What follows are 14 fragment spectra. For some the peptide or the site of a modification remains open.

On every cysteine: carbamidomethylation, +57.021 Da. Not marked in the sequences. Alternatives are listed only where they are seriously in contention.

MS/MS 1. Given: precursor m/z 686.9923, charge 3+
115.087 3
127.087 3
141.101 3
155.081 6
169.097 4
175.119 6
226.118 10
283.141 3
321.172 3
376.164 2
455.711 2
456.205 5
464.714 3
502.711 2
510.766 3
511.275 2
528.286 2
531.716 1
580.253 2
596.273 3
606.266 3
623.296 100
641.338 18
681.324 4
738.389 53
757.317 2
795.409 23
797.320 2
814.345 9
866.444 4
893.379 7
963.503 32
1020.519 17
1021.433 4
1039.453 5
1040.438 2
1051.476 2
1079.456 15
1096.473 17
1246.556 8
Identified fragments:
y1 +R 175.119
y6 528.286
y7 +P(ox) 641.338
y7^2 321.172
y8 +P 738.389
y9 +G 795.409
y10 +A 866.444
y11 +P 963.503
y12 +G 1020.519
y12^2 510.766
b7 757.317
b8 +G 814.345
b9^2 +P 456.205
b10 +Q 1039.453
b11 +G 1096.473
b8-NH3 797.320
b9-H2O 893.379
b10-H2O 1021.433
b11-NH3 1079.456
b13-H2O 1246.556
parent-NH3^3 681.324
internal-GP-CO 127.087
internal-PA-CO 141.101
internal-GP 155.081
internal-PA 169.097
internal-PQ 226.118
internal-GPQ 283.141
Putative IDs: {"QGDRGENGPQGPAGPP(ox)GPAGAR": 0.75, "something else": 0.25}

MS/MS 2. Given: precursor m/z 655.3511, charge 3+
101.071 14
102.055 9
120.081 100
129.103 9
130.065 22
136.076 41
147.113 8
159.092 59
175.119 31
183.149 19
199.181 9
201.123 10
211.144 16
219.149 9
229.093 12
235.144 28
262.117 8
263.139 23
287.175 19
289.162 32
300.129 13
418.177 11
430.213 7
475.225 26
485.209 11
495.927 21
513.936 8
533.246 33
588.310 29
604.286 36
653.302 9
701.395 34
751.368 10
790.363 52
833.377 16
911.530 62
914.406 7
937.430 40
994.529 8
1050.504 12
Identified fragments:
y1 +R 175.119
y2 +N 289.162
y4 +AD 475.225
y5 +I 588.310
y6 +L 701.395
y8 +PL 911.530
b2 +VY 263.139
a2 235.144
internal-PL-CO 183.149
internal-PL 211.144
imm. Q 101.071
imm. F 120.081
imm. Y 136.076
imm. W 159.092
Putative IDs: {"VYIGSFWAQPLLIADNR at M+1": 0.85, "something else": 0.15}
Source protein: EH domain-containing protein 1a isoform X1 (ehd1a, A0AC58H618) | Protein's organism: Danio rerio | Order taken from the database: V1-Y2, I3-Q9, P10-L11, A14-D15

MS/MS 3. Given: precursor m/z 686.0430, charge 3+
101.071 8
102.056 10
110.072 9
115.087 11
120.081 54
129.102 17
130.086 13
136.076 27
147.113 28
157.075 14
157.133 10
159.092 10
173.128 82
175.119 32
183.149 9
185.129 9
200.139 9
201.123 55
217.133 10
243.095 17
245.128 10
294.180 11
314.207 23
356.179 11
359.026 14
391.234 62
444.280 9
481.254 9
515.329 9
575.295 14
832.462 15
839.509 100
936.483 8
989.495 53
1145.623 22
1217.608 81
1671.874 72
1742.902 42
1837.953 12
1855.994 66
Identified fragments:
y1 +R 175.119
y4 +QIV 515.329
y7 +PNI 839.509
y14 1671.874
y15 +A 1742.902
y16 +L 1855.994
b2 +SL 201.123
b3 +L 314.207
b9 989.495
b11 +ID 1217.608
a2 173.128
internal-LA-CO 157.133
internal-LA 185.129
imm. Q 101.071
Putative IDs: {"SLLAPLNLEIDPNIQIVR with a calcium ion in place of two protons (+37.947 Da) (unlocalised)": 0.40, "something else": 0.60}

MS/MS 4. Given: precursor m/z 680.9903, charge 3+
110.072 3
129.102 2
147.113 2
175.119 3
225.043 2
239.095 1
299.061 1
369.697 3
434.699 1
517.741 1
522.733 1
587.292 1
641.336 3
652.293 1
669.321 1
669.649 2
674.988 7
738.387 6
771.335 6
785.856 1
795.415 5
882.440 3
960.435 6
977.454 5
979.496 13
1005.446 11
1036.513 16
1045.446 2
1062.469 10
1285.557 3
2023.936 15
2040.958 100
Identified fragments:
y1 +R 175.119
y7 641.336
y8 +P 738.387
y8^2 369.697
y9 +G 795.415
y10 +S 882.440
y11 +P 979.496
y12 +G 1036.513
y13^2 +H 587.292
b8 771.335
b9^2 +P 434.699
b10 +H 1005.446
b11 +G 1062.469
b14^2 +PSG 652.293
b17^2 +PP(ox)G 785.856
b11-NH3 1045.446
b11-H2O^2 522.733
b14-H2O 1285.557
a10 977.454
parent-H2O^3 674.988
parent 2040.958
imm. H 110.072
Putative IDs: {"QGDRGEAGPHGPSGPP(ox)GPAGAR": 0.40, "something else": 0.60}

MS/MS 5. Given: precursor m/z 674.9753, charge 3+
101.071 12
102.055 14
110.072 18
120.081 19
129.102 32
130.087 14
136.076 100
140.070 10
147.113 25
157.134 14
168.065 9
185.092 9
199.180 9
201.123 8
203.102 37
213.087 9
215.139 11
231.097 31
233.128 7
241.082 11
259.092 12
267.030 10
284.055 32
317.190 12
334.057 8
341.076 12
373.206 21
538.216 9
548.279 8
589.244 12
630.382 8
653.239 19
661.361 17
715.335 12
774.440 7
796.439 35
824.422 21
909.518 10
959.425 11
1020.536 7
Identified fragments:
y1 +K 147.113
y3 +PE 373.206
b2 +TE 231.097
y1-H2O 129.102
y1-NH3 130.087
b2-H2O 213.087
a2 203.102
imm. E 102.055
imm. H 110.072
imm. Y 136.076
Putative IDs: {"TEEEEETYSTSLHLPEK at M+1": 0.50, "something else": 0.50}

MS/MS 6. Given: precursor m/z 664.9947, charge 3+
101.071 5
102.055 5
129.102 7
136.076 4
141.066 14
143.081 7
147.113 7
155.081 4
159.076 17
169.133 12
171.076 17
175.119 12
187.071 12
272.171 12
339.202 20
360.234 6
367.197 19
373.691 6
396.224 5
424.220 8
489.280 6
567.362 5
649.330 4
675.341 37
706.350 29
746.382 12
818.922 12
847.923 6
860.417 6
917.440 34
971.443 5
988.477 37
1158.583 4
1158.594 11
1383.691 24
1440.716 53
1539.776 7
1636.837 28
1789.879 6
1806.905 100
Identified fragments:
y1 +R 175.119
y3 +GK 360.234
y4 +E 489.280
y6 +GE 675.341
y7 +A 746.382
y7^2 373.691
y8 +N 860.417
y9 +G 917.440
y10 +A 988.477
y12 +GL 1158.583
y14 +PQ 1383.691
y15 +G 1440.716
y16 +V 1539.776
y17 +P 1636.837
y17^2 818.922
y19 +P(ox)G 1806.905
b2 +GE 187.071
y10-NH3 971.443
y19-NH3 1789.879
a2 159.076
internal-P(ox)G-CO 143.081
internal-GP 155.081
internal-P(ox)G 171.076
internal-P(ox)GPV 367.197
internal-PQGL 396.224
internal-P(ox)GPVG 424.220
imm. Q 101.071
imm. E 102.055
Putative IDs: {"GEP(ox)GPVGPQGLAGNAGEEGKR": 0.75, "something else": 0.25}

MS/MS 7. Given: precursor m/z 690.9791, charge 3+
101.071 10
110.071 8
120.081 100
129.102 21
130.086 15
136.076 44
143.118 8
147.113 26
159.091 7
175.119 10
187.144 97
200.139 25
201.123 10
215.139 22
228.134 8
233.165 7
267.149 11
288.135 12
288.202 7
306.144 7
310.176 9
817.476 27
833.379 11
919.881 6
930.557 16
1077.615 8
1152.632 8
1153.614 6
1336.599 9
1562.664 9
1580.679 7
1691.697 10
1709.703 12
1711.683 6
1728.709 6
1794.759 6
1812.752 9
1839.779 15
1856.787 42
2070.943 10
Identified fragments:
y1 +K 147.113
y2 +Y 310.176
y14 1580.679
y16 +FE 1856.787
b2 +TL 215.139
y1-H2O 129.102
y1-NH3 130.086
y14-H2O 1562.664
y15-H2O 1691.697
a2 187.144
internal-TV 201.123
imm. F 120.081
imm. Y 136.076
Putative IDs: {"TLFEDETFPATVDSLGYK and a calcium ion in place of two protons (+37.947 Da), position not fixed by the fragments": 0.40, "something else": 0.60}

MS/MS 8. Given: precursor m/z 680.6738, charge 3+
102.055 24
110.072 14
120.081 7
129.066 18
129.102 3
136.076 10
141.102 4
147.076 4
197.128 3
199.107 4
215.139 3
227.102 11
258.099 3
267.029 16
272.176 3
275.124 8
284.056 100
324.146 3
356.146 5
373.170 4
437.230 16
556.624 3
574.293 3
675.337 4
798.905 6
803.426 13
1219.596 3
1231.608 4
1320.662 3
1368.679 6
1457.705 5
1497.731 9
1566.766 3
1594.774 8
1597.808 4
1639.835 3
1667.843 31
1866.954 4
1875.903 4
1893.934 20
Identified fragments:
y14 1667.843
y1-H2O 129.102
b16-NH3 1875.903
a1 102.055
a2 215.139
imm. F 120.081
Putative IDs: {"ELEEARTSRDEIFTQSK at M+1": 0.60, "something else": 0.40}

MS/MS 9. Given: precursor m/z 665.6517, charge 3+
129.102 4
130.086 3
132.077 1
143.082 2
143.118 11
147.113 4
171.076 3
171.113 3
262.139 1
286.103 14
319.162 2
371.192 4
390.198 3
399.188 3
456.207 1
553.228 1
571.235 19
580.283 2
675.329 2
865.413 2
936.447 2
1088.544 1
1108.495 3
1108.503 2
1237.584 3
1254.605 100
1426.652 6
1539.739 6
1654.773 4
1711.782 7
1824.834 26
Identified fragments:
y1 +K 147.113
y2 +D 262.139
y3 +G 319.162
y4 +A 390.198
y7 +VGE 675.329
y13 1254.605
y15 +GD 1426.652
y16 +L 1539.739
y17 +D 1654.773
y18 +G 1711.782
y19 +P(ox) 1824.834
b2 +GL 171.113
b5 +P(ox)GD 456.207
y1-H2O 129.102
y1-NH3 130.086
y13-NH3 1237.584
a2 143.118
internal-P(ox)G-CO 143.082
internal-P(ox)G 171.076
internal-P(ox)GD 286.103
internal-LP(ox)GD 399.188
internal-P(ox)GDLGD 571.235
internal-PGPRGD 580.283
Putative IDs: {"GLP(ox)GDLGDPGPRGDVGEAGDK": 0.90}
Source protein: Collagen alpha-3(IX) chain precursor (col9a3, F1R1F1) | Protein's organism: Danio rerio | Order taken from the database: G1-L2, G7-D8, P9-D14, V15-E17

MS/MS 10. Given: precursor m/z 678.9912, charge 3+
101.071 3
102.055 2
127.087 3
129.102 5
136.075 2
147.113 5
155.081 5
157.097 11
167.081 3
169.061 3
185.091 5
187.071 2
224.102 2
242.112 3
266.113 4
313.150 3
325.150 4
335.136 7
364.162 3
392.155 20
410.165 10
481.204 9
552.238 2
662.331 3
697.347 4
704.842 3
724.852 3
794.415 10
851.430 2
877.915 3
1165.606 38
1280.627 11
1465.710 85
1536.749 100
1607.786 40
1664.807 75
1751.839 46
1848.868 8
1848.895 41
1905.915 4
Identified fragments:
y8 794.415
y9 +G 851.430
y12 +GRT 1165.606
y13 +D 1280.627
y14^2 +Q 704.842
y15 +G 1465.710
y16 +A 1536.749
y17 +A 1607.786
y18 +G 1664.807
y19 +S 1751.839
y20 +P 1848.895
y21 +G 1905.915
b2 +EG 187.071
y15-NH3^2 724.852
b2-H2O 169.061
b3-H2O 266.113
b5-H2O 410.165
b6-H2O 481.204
b7-H2O 552.238
a1 102.055
internal-GP-CO 127.087
internal-GP 155.081
internal-PS-CO 157.097
internal-PS-H2O 167.081
internal-PS 185.091
internal-GPS-H2O 224.102
internal-GPS 242.112
internal-PSGA 313.150
internal-GPP(ox)G 325.150
imm. Q 101.071
Putative IDs: {"EGPSGAAGQDGRTGPP(ox)GPTGPR": 0.60, "something else": 0.40}

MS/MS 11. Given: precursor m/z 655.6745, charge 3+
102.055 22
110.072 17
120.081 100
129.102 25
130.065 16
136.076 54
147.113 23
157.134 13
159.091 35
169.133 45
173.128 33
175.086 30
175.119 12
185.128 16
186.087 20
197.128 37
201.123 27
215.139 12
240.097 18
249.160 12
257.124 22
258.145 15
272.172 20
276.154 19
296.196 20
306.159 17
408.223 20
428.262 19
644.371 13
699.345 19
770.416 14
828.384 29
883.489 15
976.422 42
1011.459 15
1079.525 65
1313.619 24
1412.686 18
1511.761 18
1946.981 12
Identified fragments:
y1 +K 147.113
y2 +E 276.154
y9 1079.525
y11 +SF 1313.619
y12 +V 1412.686
y13 +V 1511.761
b2 +QG 186.087
b3 +A 257.124
y1-H2O 129.102
y2-H2O 258.145
y7-NH3 828.384
b3-NH3 240.097
internal-PVV 296.196
imm. E 102.055
imm. H 110.072
imm. F 120.081
Putative IDs: {"QGAPVVVSFPHFHLGDEK at M+1": 0.90}
Source protein: Lysosome membrane protein 2 isoform X1 (scarb2b, A0A2R8Q7M1) | Protein's organism: Danio rerio | Order taken from the database: Q1-G2, P4-V5, S8-F9, P10-D16

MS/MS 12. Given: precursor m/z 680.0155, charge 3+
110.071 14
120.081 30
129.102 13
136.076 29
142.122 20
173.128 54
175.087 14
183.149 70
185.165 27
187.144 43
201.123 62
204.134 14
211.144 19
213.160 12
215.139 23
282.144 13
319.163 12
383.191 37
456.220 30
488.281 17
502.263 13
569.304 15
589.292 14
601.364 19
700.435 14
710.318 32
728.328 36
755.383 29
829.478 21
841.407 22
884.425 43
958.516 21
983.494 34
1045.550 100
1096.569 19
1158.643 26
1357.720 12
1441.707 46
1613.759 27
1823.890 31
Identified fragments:
y2 +GK 204.134
y3 +D 319.163
y4 +H 456.220
y5 +L 569.304
y6 +W 755.383
y7 +E 884.425
y8 +V 983.494
y9 +I 1096.569
y12 +PTM(ox) 1441.707
y14 +GD 1613.759
y16 +PI 1823.890
b2 +LT 215.139
y1-H2O 129.102
a2 187.144
internal-PIGD 383.191
imm. H 110.071
Putative IDs: {"LTPIGDPTM(ox)IVEWLHDGK": 0.75, "LTPIGDP(ox)TMIVEWLHDGK": 0.20}
Localization is not certain.
Source protein: Titin isoform X1 (ttn.1, A0AC58GHJ4) | Protein's organism: Danio rerio

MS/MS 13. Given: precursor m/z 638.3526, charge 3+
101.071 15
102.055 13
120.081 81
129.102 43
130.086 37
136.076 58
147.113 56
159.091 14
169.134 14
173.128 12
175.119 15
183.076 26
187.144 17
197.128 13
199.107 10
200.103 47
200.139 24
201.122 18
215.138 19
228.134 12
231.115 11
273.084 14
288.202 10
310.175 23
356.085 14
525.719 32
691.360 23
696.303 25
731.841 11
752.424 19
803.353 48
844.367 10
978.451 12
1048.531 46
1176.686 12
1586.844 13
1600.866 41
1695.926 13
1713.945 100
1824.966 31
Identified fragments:
y1 +K 147.113
y8 752.424
y15 1600.866
y16 +L 1713.945
b2 +AQ 200.103
b9 1048.531
y1-H2O 129.102
y1-NH3 130.086
y16-H2O 1695.926
y17-NH3 1824.966
b2-NH3 183.076
imm. Q 101.071
Putative IDs: {"AQLTLQIIELPGPPASVK, carrying a calcium ion in place of two protons (+37.947 Da) at an undetermined site": 0.40, "something else": 0.60}

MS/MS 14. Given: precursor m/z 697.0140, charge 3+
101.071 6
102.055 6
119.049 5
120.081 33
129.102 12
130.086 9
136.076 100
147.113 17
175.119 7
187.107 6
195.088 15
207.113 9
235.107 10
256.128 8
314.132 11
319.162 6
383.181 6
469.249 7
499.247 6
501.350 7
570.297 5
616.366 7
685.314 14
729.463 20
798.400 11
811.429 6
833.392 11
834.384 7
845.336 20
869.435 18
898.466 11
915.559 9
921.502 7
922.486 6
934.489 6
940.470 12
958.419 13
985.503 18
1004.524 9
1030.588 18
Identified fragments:
y1 +K 147.113
y6 811.429
y7 +S 898.466
y8 +S 985.503
b5 499.247
b6 +A 570.297
b7 +D 685.314
b8 +L 798.400
b9 +A 869.435
b10 +A 940.470
y1-H2O 129.102
y1-NH3 130.086
y8-CH4SO 921.502
internal-AY-CO 207.113
internal-AY 235.107
imm. Q 101.071
imm. Y 136.076
Putative IDs: {"TPSNVADLAAYSSLQM(ox)YIK at M+1": 0.99}
Source protein: Laminin subunit alpha-5 isoform X1 (lama5, A0AC58IIP2) | Protein's organism: Danio rerio | Order taken from the database: T1-V5, L14-I18

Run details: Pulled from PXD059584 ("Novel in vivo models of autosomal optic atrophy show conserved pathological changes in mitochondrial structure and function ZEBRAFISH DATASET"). Organism(s): Danio rerio. The proteins had been digested by trypsin. Note that the instrument was Q Exactive. Multiply charged fragments may be listed at their singly charged m/z, since the data were charge-deconvoluted.